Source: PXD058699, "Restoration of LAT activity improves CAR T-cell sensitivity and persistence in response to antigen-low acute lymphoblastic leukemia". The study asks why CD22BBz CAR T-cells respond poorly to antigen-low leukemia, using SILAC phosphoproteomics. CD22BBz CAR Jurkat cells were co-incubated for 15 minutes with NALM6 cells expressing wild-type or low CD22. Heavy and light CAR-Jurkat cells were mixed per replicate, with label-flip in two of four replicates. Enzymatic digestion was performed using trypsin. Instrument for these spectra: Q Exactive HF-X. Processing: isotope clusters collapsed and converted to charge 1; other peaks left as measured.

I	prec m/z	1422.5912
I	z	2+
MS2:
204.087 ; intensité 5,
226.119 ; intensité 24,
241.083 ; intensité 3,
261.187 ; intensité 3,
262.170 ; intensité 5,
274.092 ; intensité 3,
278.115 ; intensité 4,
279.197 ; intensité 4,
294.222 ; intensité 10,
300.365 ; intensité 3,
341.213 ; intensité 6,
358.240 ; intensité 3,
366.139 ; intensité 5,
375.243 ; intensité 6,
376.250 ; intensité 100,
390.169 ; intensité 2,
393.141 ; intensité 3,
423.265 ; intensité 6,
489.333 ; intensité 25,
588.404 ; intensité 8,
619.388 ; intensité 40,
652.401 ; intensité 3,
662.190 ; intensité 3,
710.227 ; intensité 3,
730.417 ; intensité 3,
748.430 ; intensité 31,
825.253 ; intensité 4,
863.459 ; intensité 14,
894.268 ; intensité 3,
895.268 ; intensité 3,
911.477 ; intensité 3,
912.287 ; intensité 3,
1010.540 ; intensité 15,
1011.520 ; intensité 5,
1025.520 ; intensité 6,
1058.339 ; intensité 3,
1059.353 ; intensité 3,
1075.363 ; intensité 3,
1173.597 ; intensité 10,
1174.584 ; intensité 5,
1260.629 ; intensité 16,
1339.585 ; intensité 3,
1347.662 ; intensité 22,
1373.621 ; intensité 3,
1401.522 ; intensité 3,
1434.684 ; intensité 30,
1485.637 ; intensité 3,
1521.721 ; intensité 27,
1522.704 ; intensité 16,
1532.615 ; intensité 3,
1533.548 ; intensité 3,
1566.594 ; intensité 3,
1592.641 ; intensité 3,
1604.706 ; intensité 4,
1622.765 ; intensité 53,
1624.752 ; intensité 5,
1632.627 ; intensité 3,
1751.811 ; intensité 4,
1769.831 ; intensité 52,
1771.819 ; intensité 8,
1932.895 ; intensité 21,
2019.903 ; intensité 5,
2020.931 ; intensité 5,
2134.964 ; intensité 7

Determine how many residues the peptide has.
Its length is 24 residues.

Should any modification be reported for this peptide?
Yes, the peptide carries a heavy SILAC label on R24.

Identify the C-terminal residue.
It is arginine (R).

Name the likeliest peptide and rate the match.
YNDDSDDSYFTSSSSYFDEPVELR(+6)
Match probability: 99%

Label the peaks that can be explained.
m/z 294.222: y_2
m/z 423.265: y_3
m/z 619.388: y_5
m/z 748.430: y_6
m/z 863.459: y_7
m/z 1173.597: y_9
m/z 1260.629: y_10
m/z 1347.662: y_11
m/z 1434.684: y_12
m/z 1521.721: y_13
m/z 1622.765: y_14
m/z 1769.831: y_15
m/z 1932.895: y_16
m/z 2134.964: y_18
m/z 278.115: b_2
m/z 393.141: b_3
m/z 710.227: b_6
m/z 825.253: b_7
m/z 912.287: b_8
m/z 1075.363: b_9
m/z 730.417: y_6-H2O
m/z 1751.811: y_15-H2O
m/z 894.268: b_8-H2O
m/z 895.268: b_8-NH3